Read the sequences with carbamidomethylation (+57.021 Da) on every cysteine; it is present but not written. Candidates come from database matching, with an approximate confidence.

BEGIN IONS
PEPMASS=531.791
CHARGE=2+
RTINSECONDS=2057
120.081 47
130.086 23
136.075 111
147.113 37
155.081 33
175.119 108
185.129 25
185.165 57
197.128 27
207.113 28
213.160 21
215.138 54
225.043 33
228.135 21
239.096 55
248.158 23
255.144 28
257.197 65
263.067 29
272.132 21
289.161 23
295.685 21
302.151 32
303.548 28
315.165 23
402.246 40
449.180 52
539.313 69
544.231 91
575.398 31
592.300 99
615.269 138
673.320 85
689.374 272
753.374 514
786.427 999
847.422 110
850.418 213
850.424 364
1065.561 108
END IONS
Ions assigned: y(1) = 175.119, y(2) = 289.161, y(3) = 402.246, y(6) = 753.374, y(7) = 850.424, b(2) = 213.160, y(2)-NH3 = 272.132, y(6)-CH4SO = 689.374, y(7)-CH4SO = 786.427, a(2) = 185.165, PGF internal = 302.151, imm(F) = 120.081
Potential peptides:
1. LVPGFM[Oxidation]LNR | near certain
Source protein: ATP-dependent Clp protease proteolytic subunit (CHLRE_14g619100v5, A0A2K3CXW8); Protein positions: 375-383; Neutral mass: 1061.567 Da; Residues the ladder does not order: L1-V2, G4-M6

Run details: Organism of origin: Chlamydomonas reinhardtii. Conditions of this sample: material: cells, membrane-enriched pellet; treatment: UV-B; time: 16 h; medium: High Salt Medium. The digesting enzyme was trypsin. The spectra were recorded on Q Exactive HF.